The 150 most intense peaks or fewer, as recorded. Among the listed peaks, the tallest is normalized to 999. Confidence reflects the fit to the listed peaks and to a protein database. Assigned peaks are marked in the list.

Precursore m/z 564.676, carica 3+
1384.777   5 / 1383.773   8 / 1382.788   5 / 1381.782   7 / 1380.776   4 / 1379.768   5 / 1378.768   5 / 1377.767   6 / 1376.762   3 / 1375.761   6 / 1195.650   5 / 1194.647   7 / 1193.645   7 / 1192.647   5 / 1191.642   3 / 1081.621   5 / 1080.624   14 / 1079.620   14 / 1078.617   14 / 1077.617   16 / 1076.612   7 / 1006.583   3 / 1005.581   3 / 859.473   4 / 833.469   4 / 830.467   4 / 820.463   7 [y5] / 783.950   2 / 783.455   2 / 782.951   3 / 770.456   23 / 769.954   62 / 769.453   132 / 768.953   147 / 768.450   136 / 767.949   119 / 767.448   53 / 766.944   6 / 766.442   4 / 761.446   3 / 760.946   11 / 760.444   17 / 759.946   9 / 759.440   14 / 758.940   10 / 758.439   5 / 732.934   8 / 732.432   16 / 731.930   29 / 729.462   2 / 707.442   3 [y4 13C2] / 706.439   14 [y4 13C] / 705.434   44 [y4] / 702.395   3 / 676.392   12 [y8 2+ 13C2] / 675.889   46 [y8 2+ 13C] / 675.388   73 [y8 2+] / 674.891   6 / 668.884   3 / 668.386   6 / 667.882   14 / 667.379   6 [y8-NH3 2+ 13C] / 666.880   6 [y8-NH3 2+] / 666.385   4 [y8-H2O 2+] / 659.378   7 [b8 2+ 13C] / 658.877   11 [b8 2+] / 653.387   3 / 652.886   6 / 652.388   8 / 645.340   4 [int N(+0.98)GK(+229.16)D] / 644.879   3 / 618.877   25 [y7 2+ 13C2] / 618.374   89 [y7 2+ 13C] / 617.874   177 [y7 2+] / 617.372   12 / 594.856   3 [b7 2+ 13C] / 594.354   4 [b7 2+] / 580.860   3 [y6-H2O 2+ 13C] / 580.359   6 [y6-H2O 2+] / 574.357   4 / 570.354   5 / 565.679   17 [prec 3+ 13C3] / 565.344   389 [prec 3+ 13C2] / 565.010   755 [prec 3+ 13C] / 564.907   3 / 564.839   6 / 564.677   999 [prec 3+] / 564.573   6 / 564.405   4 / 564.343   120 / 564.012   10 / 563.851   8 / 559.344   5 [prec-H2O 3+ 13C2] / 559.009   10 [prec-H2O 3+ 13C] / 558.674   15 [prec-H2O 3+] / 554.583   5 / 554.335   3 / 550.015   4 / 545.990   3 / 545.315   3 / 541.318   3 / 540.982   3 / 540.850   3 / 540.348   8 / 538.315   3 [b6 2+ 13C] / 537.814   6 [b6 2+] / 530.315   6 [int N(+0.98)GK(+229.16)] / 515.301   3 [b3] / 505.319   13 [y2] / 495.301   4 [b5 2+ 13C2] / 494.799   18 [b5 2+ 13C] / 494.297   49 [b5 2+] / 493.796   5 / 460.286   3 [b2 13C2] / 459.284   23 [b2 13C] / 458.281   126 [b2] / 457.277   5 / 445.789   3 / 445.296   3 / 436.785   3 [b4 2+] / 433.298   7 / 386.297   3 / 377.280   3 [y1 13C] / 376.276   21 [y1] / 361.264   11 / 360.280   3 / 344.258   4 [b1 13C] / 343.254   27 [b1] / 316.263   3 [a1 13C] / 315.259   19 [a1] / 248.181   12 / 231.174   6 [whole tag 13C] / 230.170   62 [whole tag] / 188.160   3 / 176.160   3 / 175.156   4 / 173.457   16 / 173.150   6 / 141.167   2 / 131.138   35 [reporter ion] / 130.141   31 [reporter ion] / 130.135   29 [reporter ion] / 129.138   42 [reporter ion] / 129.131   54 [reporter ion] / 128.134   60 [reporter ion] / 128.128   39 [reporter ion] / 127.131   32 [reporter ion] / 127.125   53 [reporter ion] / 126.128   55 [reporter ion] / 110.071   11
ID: (+229.16)-IN(+0.98)GK(+229.16)DSIEK(+229.16) (confidence 0.99)
Modified residues: a TMT 6/10/11-plex tag on the N-terminus, deamidation on N2, a TMT 6/10/11-plex tag on K4 and a TMT 6/10/11-plex tag on K9; Elemental formula: C66[13C]12H133N14[15N]3O23; Backbone bonds with an ion: 8 of 8; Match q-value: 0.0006; Organism: Homo sapiens

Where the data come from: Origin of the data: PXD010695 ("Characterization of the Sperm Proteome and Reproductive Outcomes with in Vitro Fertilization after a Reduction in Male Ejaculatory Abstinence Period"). Sampled organism(s): Homo sapiens. Sample conditions: material: sperm from semen; clinical group: normal. The peptides result from digestion with trypsin. Which instrument and fragmentation? Orbitrap Fusion and HCD.